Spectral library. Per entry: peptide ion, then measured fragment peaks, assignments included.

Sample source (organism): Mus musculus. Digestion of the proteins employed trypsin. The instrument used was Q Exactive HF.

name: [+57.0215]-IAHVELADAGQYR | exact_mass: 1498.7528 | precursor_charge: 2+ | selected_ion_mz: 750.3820
MZ	int	Annotation
110.072	57.2	imm H
129.102	4.0
136.076	5.6	imm Y
143.118	42.1	a1
168.069	10.7
173.128	4.7
175.119	11.7	y1
181.108	3.2	AH-CO internal
209.104	15.1	AH internal
209.140	23.5	HV-CO internal
214.155	18.7	a2
215.827	4.7
224.095	58.4
237.098	10.9
237.134	18.5	HV internal
242.150	4.6	b2
245.076	5.5
308.171	4.9	AHV internal
321.154	3.8	y2-NH3
336.167	6.2
338.182	3.2	y2
348.165	10.4	HVE-H2O internal
351.213	4.1	a3
366.178	5.2	HVE internal
379.208	32.0	b3
478.277	7.9	b4
523.260	5.8	y4
594.300	82.3	y5
607.319	9.0	b5
709.326	14.8	y6
742.405	8.1
765.436	5.7
780.366	21.9	y7
893.447	36.2	y8
1004.482	11.7	y9-H2O
1022.490	100.0	y9
1121.559	84.8	y10
1258.621	55.2	y11
1329.656	7.7	y12
1330.638	4.0
Confidence: probable

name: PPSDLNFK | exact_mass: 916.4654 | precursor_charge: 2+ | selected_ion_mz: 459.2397
MZ	int	Annotation
70.066	100.0	imm P
72.081	7.7
84.081	31.7	imm K-NH3
86.097	39.0	imm L/I
87.056	4.1	imm N
88.040	4.3	imm D
98.060	4.1
110.072	3.5
120.081	16.8	imm F
126.055	3.6
129.103	25.2	y1-H2O
130.086	9.9	y1-NH3
136.076	5.0
141.102	6.6
143.118	4.6
147.113	13.2	y1
155.118	4.8
175.119	10.2
183.113	4.8
186.124	3.5
199.181	4.7
200.140	27.2	LN-CO internal
201.124	2.8
204.134	4.7
217.292	3.7
228.134	5.9	LN internal
294.181	6.0	y2
300.118	7.7	PSD internal
315.165	4.1
333.176	3.7
397.172	6.4	b4
408.223	5.1	y3
444.207	3.0
521.305	2.3	y4
527.246	3.2	PSDLN internal
575.301	6.3
632.335	2.4
636.338	2.3	y5
723.365	11.5	y6
820.415	22.6	y7
Confidence: confident

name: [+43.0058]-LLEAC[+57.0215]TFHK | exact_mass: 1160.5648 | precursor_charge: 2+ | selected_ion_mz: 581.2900
MZ	int	Annotation
84.045	7.7	imm E-H2O
84.081	12.5	imm K-NH3
86.097	100.0	imm L/I
102.055	5.5	imm E
110.072	17.5	imm H
120.081	8.1	imm F
129.102	69.4	a1
130.086	8.2	y1-NH3
136.076	13.3
147.113	9.8	y1
157.097	47.2	b1
171.113	9.6
173.129	23.9
175.120	9.4
187.144	5.6
199.181	25.8
201.124	8.7
215.139	9.6	LE-CO internal
225.160	8.3
227.176	8.2
243.134	11.3	LE internal
266.162	13.8	y2-H2O
270.182	14.0	b2
284.172	20.1	y2
285.135	5.6	FH internal
288.203	11.2
311.139	8.8
399.223	5.4	b3
431.241	6.5	y3
532.287	8.4	y4
553.272	5.0
589.251	5.5
617.249	6.0
692.316	16.4	y5
746.296	7.0
763.357	37.0	y6
772.368	5.0
874.391	19.0	y7-H2O
892.398	33.0	y7
1005.484	7.0	y8
Confidence: probable